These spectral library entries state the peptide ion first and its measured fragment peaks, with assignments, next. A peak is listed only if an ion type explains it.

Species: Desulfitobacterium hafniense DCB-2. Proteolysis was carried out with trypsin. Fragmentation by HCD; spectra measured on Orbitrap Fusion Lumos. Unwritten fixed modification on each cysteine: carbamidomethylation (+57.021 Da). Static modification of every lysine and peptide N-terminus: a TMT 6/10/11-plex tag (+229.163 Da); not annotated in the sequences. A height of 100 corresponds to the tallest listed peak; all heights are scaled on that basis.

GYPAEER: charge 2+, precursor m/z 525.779
102.056 = 13 E immonium
112.088 = 5 R-NH3 immonium
136.077 = 11 Y immonium
141.103 = 5 int(PA-CO)
157.110 = 4 y1-H2O
158.094 = 20 y1-NH3
169.099 = 10 int(PA)
175.120 = 84 y1
230.172 = 29 tag ion
231.099 = 3 int(EE-CO)
241.084 = 4 int(EE-H2O)
259.095 = 4 int(EE)
259.199 = 6 a1
286.153 = 5 y2-H2O
287.137 = 12 y2-NH3
287.194 = 34 b1
298.142 = 18 int(PAE)
304.164 = 91 y2
416.181 = 3 y3-NH3
422.264 = 43 a2
427.186 = 10 int(PAEE)
433.208 = 3 y3
450.259 = 100 b2
504.245 = 3 y4
547.312 = 10 b3
584.272 = 19 y5-NH3
590.355 = 22 a4
601.299 = 32 y5
618.350 = 52 b4
719.398 = 33 a5
747.339 = 3 y6-NH3
747.393 = 61 b5
764.362 = 7 y6
848.441 = 11 a6
876.437 = 12 b6
P(correct): 99%

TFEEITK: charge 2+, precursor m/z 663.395
102.056 = 3 E immonium
120.082 = 11 F immonium
230.172 = 100 tag ion
249.125 = 3 int(FE-CO)
259.094 = 3 int(EE)
277.120 = 8 int(FE)
303.225 = 14 a1
331.220 = 26 b1
376.279 = 34 y1
406.164 = 5 int(FEE)
450.295 = 9 a2
477.327 = 32 y2
478.290 = 13 b2
579.339 = 11 a3
590.412 = 17 y3
607.333 = 33 b3
654.391 = 3 precursor-H2O++
701.446 = 2 y4-H2O
708.382 = 17 a4
719.456 = 14 y4
736.377 = 54 b4
821.466 = 9 a5
848.498 = 11 y5
849.461 = 23 b5
932.500 = 3 b6-H2O
950.511 = 8 b6
995.568 = 18 y6
P(correct): 99%